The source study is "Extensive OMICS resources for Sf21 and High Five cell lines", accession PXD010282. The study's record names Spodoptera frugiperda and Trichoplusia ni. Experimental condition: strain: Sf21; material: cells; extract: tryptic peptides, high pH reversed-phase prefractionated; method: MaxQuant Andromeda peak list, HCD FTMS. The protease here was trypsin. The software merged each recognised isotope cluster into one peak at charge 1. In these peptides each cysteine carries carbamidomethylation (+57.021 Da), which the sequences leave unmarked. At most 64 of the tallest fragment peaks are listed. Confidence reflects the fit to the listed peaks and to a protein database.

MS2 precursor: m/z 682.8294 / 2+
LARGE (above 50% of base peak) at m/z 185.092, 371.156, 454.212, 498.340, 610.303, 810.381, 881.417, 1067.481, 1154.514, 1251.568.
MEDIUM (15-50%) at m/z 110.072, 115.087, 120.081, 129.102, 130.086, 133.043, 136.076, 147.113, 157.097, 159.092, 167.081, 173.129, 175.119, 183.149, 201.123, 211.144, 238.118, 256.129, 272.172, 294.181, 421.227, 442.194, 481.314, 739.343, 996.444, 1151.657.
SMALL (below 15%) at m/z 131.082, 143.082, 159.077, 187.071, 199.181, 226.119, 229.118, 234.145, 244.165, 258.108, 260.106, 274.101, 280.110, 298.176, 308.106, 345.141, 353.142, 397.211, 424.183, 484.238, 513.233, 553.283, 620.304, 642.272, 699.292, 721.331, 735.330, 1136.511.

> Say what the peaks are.
147.11 [y_1 +K], 294.18 [y_2 +F], 454.21 [y_3 +C], 553.28 [y_4 +V], 610.30 [y_5 +G], 739.34 [y_6 +E], 810.38 [y_7 +A], 881.42 [y_8 +A], 996.44 [y_9 +D], 1067.48 [y_10 +A], 1154.51 [y_11 +S], 1251.57 [y_12 +P], 211.14 [b_2 +IP], 298.18 [b_3 +S], 484.24 [b_5 +AD], 129.10 [y_1-H2O], 130.09 [y_1-NH3], 721.33 [y_6-H2O], 1136.51 [y_11-H2O], 183.15 [a_2], 115.09 [internal-AA-CO], 131.08 [internal-SA-CO], 143.08 [internal-AA], 157.10 [internal-GV], 159.08 [internal-SA], 167.08 [internal-PS-H2O], 185.09 [internal-PS], 187.07 [internal-AD], 238.12 [internal-PSA-H2O], 256.13 [internal-PSA], 258.11 [internal-ADA], 260.11 [internal-VC], 274.10 [internal-SAD], 280.11 [internal-CF-CO], 308.11 [internal-CF], 345.14 [internal-SADA], 371.16 [internal-PSAD], 442.19 [internal-PSADA], 513.23 [internal-PSADAA], 120.08 [imm F], 133.04 [imm C(cam)]

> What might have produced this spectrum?
IPSADAAEGVCFK (prob. 0.99)

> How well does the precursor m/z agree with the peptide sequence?
The computed m/z is 682.8294; the error is therefore 0.0 ppm.

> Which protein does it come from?
Zinc finger CCHC domain-containing protein 9 (LOC118272030, A0A9R0EM55, Spodoptera frugiperda), residues 336 to 348; it is shared, with other genes numbering 1.

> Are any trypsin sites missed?
No, none.

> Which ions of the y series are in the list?
y1, y2, y3, y4, y5, y6, y7, y8, y9, y10, y11 and y12.